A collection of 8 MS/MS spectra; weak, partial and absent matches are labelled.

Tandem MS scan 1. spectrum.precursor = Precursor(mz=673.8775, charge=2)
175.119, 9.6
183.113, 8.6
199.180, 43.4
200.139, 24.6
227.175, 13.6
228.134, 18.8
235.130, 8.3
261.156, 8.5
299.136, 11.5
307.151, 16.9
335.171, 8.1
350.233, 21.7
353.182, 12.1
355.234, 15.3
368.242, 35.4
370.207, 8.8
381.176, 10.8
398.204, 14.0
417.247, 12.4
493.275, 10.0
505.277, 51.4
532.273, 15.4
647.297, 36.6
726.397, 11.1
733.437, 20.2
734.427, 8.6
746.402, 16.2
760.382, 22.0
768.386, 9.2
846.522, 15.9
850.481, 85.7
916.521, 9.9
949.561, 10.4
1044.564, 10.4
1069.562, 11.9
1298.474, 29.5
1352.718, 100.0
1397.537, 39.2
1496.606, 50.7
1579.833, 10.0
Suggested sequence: (+26)-QSGVVPFIFQAK (prob. 35%)
Observed mass: 1345.740 Da
Assigned peaks:
175.119, 9.6 none
183.113, 8.6 none
199.180, 43.4 none
200.139, 24.6 y2-H2O
227.175, 13.6 none
228.134, 18.8 none
235.130, 8.3 none
261.156, 8.5 none
299.136, 11.5 b3
307.151, 16.9 none
335.171, 8.1 none
350.233, 21.7 none
353.182, 12.1 none
355.234, 15.3 none
368.242, 35.4 none
370.207, 8.8 a4
381.176, 10.8 b4-NH3
398.204, 14.0 b4
417.247, 12.4 none
493.275, 10.0 y4
505.277, 51.4 none
532.273, 15.4 none
647.297, 36.6 none
726.397, 11.1 none
733.437, 20.2 none
734.427, 8.6 none
746.402, 16.2 none
760.382, 22.0 none
768.386, 9.2 none
846.522, 15.9 none
850.481, 85.7 y7
916.521, 9.9 none
949.561, 10.4 y8
1044.564, 10.4 none
1069.562, 11.9 none
1298.474, 29.5 none
1352.718, 100.0 none
1397.537, 39.2 none
1496.606, 50.7 none
1579.833, 10.0 none

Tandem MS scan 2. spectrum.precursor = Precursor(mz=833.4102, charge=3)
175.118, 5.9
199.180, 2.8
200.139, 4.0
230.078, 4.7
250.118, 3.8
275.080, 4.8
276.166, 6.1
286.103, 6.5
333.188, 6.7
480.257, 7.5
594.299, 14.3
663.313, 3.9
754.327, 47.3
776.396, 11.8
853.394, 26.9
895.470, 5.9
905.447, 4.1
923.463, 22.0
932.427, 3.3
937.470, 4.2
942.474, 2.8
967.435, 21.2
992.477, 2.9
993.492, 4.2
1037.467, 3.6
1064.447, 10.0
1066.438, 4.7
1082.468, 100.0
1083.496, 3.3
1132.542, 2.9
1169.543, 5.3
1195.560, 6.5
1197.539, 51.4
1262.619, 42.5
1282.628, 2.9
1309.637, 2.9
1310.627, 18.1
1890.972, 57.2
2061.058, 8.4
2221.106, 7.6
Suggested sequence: unknown
Observed mass: 2497.209 Da

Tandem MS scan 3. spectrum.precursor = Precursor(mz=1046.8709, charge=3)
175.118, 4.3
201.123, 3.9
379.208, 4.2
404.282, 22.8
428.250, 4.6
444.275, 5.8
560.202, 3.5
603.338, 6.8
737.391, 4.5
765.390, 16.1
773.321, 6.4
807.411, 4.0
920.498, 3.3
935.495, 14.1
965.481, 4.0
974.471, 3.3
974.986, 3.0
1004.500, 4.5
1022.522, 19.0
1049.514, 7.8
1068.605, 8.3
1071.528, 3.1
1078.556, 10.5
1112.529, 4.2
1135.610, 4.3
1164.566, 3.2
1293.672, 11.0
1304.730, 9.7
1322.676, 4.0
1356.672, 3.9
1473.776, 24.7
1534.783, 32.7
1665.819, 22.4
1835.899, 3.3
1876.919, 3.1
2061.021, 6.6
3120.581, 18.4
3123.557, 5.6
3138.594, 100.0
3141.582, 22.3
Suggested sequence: K(me)VADALTNAVAHVDDMPNALSALSDLHAHK (prob. 35%) or KVAD(me)ALTNAVAHVDDMPNALSALSDLHAHK (prob. 5%)
Observed mass: 3137.591 Da
Assigned peaks, taking the likeliest candidate:
175.118, 4.3 none
201.123, 3.9 none
379.208, 4.2 int(AVAH)
404.282, 22.8 none
428.250, 4.6 b4
444.275, 5.8 none
560.202, 3.5 none
603.338, 6.8 b12++
737.391, 4.5 y14++
765.390, 16.1 none
773.321, 6.4 none
807.411, 4.0 y7
920.498, 3.3 y8
935.495, 14.1 none
965.481, 4.0 b19-H2O++
974.471, 3.3 b19++
974.986, 3.0 none
1004.500, 4.5 none
1022.522, 19.0 b20-NH3++
1049.514, 7.8 none
1068.605, 8.3 b11
1071.528, 3.1 y20++
1078.556, 10.5 y10
1112.529, 4.2 y21-NH3++
1135.610, 4.3 none
1164.566, 3.2 none
1293.672, 11.0 none
1304.730, 9.7 b13
1322.676, 4.0 none
1356.672, 3.9 none
1473.776, 24.7 y14
1534.783, 32.7 b15
1665.819, 22.4 b16
1835.899, 3.3 none
1876.919, 3.1 b18
2061.021, 6.6 b20
3120.581, 18.4 none
3123.557, 5.6 none
3138.594, 100.0 precursor
3141.582, 22.3 none

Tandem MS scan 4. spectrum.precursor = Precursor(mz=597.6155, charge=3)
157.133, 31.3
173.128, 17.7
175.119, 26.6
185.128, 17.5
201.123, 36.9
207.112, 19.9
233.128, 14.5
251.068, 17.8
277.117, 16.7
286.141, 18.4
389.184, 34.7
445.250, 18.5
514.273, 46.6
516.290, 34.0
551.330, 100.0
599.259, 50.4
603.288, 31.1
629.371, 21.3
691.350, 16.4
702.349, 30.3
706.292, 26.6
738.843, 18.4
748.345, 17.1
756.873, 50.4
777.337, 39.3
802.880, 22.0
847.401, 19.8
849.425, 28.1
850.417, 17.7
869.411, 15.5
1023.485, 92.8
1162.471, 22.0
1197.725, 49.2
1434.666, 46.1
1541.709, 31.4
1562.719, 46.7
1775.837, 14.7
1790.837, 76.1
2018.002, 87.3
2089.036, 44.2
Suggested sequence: DLGAPQAAAEAELAAAQR plus a calcium ion in place of two protons (+37.947 Da), site not determined (prob. 40%)
Observed mass: 1789.825 Da
Assigned peaks:
157.133, 31.3 none
173.128, 17.7 none
175.119, 26.6 y1
185.128, 17.5 none
201.123, 36.9 a2
207.112, 19.9 none
233.128, 14.5 none
251.068, 17.8 none
277.117, 16.7 none
286.141, 18.4 b3
389.184, 34.7 none
445.250, 18.5 y4
514.273, 46.6 none
516.290, 34.0 y5
551.330, 100.0 none
599.259, 50.4 none
603.288, 31.1 none
629.371, 21.3 y6
691.350, 16.4 none
702.349, 30.3 none
706.292, 26.6 none
738.843, 18.4 none
748.345, 17.1 none
756.873, 50.4 none
777.337, 39.3 none
802.880, 22.0 none
847.401, 19.8 none
849.425, 28.1 none
850.417, 17.7 none
869.411, 15.5 none
1023.485, 92.8 none
1162.471, 22.0 b12
1197.725, 49.2 none
1434.666, 46.1 y14
1541.709, 31.4 none
1562.719, 46.7 y16
1775.837, 14.7 none
1790.837, 76.1 precursor
2018.002, 87.3 none
2089.036, 44.2 none

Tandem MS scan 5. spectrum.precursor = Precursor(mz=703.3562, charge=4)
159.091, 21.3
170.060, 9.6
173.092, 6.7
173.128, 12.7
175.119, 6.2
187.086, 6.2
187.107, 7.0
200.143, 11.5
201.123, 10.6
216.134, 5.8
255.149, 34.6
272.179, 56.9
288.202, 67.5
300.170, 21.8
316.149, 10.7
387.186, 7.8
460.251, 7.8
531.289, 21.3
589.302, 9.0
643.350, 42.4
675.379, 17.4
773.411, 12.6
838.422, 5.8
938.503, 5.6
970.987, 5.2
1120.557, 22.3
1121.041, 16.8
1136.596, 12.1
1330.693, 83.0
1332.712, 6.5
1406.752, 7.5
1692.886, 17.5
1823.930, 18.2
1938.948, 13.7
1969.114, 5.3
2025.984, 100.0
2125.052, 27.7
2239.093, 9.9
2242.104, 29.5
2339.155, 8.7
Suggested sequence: WLATVDVSDMFSKP(ox)QSETLKAGDLR (prob. 99%)
Formula: C123H196N32O41S
Observed mass: 2809.396 Da
Assigned peaks:
159.091, 21.3 W immonium
170.060, 9.6 none
173.092, 6.7 int(AT)
173.128, 12.7 int(TV-CO)
175.119, 6.2 y1
187.086, 6.2 none
187.107, 7.0 int(VS)
200.143, 11.5 none
201.123, 10.6 int(TV)
216.134, 5.8 int(SK)
255.149, 34.6 none
272.179, 56.9 a2
288.202, 67.5 y2
300.170, 21.8 b2
316.149, 10.7 int(TVD)
387.186, 7.8 int(ATVD)
460.251, 7.8 y4
531.289, 21.3 y5
589.302, 9.0 none
643.350, 42.4 none
675.379, 17.4 none
773.411, 12.6 y14++
838.422, 5.8 none
938.503, 5.6 none
970.987, 5.2 none
1120.557, 22.3 none
1121.041, 16.8 none
1136.596, 12.1 none
1330.693, 83.0 y12
1332.712, 6.5 none
1406.752, 7.5 none
1692.886, 17.5 y15
1823.930, 18.2 y16
1938.948, 13.7 y17
1969.114, 5.3 none
2025.984, 100.0 y18
2125.052, 27.7 y19
2239.093, 9.9 none
2242.104, 29.5 none
2339.155, 8.7 y21

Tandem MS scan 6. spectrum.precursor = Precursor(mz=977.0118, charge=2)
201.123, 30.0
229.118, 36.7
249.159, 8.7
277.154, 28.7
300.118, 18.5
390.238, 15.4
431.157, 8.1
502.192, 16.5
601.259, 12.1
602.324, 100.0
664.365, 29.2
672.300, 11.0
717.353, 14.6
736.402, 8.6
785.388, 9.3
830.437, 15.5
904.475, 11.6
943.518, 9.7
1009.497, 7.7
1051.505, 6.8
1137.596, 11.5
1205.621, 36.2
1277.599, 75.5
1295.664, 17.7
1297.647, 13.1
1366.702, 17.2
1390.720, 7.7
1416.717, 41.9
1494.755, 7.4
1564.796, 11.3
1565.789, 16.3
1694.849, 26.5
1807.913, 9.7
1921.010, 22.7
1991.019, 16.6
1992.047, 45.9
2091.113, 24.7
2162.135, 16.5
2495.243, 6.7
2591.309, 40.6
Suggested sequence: YLIFPNPVCLEPGISYK (prob. 90%)
Formula: C94H141N19O24S
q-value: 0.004
Observed mass: 1952.009 Da
Assigned peaks:
201.123, 30.0 none
229.118, 36.7 none
249.159, 8.7 a2
277.154, 28.7 b2
300.118, 18.5 none
390.238, 15.4 b3
431.157, 8.1 none
502.192, 16.5 none
601.259, 12.1 none
602.324, 100.0 none
664.365, 29.2 y6
672.300, 11.0 none
717.353, 14.6 none
736.402, 8.6 none
785.388, 9.3 none
830.437, 15.5 none
904.475, 11.6 none
943.518, 9.7 none
1009.497, 7.7 y9
1051.505, 6.8 none
1137.596, 11.5 none
1205.621, 36.2 y11
1277.599, 75.5 none
1295.664, 17.7 none
1297.647, 13.1 none
1366.702, 17.2 none
1390.720, 7.7 none
1416.717, 41.9 y13
1494.755, 7.4 none
1564.796, 11.3 none
1565.789, 16.3 none
1694.849, 26.5 none
1807.913, 9.7 none
1921.010, 22.7 none
1991.019, 16.6 none
1992.047, 45.9 none
2091.113, 24.7 none
2162.135, 16.5 none
2495.243, 6.7 none
2591.309, 40.6 none

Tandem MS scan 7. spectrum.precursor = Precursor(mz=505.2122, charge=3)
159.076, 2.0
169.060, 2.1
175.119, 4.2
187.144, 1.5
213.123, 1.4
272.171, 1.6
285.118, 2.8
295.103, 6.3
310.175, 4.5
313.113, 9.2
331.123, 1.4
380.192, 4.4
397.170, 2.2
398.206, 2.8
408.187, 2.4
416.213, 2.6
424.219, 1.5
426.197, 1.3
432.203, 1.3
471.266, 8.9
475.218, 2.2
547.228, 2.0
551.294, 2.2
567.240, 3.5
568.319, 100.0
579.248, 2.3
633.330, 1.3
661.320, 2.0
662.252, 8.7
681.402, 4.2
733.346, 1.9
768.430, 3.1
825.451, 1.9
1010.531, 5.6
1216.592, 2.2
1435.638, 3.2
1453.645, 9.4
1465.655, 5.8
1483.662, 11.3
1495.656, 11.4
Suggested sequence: GEP(ox)GPP(ox)ADVDDC(cam)PR (prob. 20%) or GEP(ox)GP(ox)PADVDDC(cam)PR (prob. 20%)
Observed mass: 1512.615 Da
Assigned peaks, taking the likeliest candidate:
159.076, 2.0 a2
169.060, 2.1 b2-H2O
175.119, 4.2 y1
187.144, 1.5 none
213.123, 1.4 none
272.171, 1.6 y2
285.118, 2.8 none
295.103, 6.3 none
310.175, 4.5 none
313.113, 9.2 none
331.123, 1.4 none
380.192, 4.4 none
397.170, 2.2 none
398.206, 2.8 none
408.187, 2.4 none
416.213, 2.6 none
424.219, 1.5 none
426.197, 1.3 none
432.203, 1.3 y3
471.266, 8.9 none
475.218, 2.2 none
547.228, 2.0 y4
551.294, 2.2 none
567.240, 3.5 b6
568.319, 100.0 none
579.248, 2.3 y10++
633.330, 1.3 none
661.320, 2.0 none
662.252, 8.7 y5
681.402, 4.2 none
733.346, 1.9 none
768.430, 3.1 none
825.451, 1.9 none
1010.531, 5.6 none
1216.592, 2.2 none
1435.638, 3.2 none
1453.645, 9.4 none
1465.655, 5.8 none
1483.662, 11.3 none
1495.656, 11.4 none

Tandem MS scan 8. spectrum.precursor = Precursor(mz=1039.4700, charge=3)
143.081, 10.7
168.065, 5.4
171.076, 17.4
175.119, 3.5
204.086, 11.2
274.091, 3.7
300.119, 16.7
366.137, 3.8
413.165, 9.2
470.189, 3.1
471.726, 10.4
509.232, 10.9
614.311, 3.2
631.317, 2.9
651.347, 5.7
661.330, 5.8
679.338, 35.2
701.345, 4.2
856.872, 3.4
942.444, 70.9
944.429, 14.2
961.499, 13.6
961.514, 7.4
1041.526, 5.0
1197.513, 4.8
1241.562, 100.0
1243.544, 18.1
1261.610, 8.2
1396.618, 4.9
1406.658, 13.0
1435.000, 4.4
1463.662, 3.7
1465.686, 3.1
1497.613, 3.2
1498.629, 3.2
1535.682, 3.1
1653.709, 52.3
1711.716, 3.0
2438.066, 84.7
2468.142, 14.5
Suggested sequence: GLPGP(ox)P(ox)GAP(ox)GPQGFQGP(ox)P(ox)GEP(ox)GEP(ox)GASGPMGPR (prob. 40%)
Observed mass: 3115.388 Da
Assigned peaks:
143.081, 10.7 int(GP(ox)-CO)
168.065, 5.4 none
171.076, 17.4 int(GP(ox))
175.119, 3.5 y1
204.086, 11.2 none
274.091, 3.7 none
300.119, 16.7 int(P(ox)GE)
366.137, 3.8 none
413.165, 9.2 int(P(ox)P(ox)GE)
470.189, 3.1 int(P(ox)GEP(ox)G)
471.726, 10.4 y10++
509.232, 10.9 int(PGP(ox)P(ox)GA)
614.311, 3.2 y6
631.317, 2.9 none
651.347, 5.7 a8
661.330, 5.8 b8-H2O
679.338, 35.2 b8
701.345, 4.2 y7
856.872, 3.4 none
942.444, 70.9 y10
944.429, 14.2 none
961.499, 13.6 none
961.514, 7.4 none
1041.526, 5.0 none
1197.513, 4.8 none
1241.562, 100.0 y13
1243.544, 18.1 none
1261.610, 8.2 none
1396.618, 4.9 y29++
1406.658, 13.0 b15
1435.000, 4.4 none
1463.662, 3.7 b16
1465.686, 3.1 none
1497.613, 3.2 none
1498.629, 3.2 none
1535.682, 3.1 none
1653.709, 52.3 y17
1711.716, 3.0 none
2438.066, 84.7 y25
2468.142, 14.5 none

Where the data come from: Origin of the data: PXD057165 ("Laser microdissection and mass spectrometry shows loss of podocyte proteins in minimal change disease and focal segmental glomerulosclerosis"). The sample originates from Homo sapiens. Observational proteomic study comparing podocyte proteins in laser-microdissected glomeruli from kidney biopsies of adults with minimal change disease and primary focal segmental glomerulosclerosis against membranous nephropathy (proteinuric control) and time-zero kidney transplant biopsies (nonproteinuric control). Each case was processed and analysed separately by label-free LC-MS/MS. The peptides come from proteins digested with trypsin. Mass spectrometer used: Q Exactive.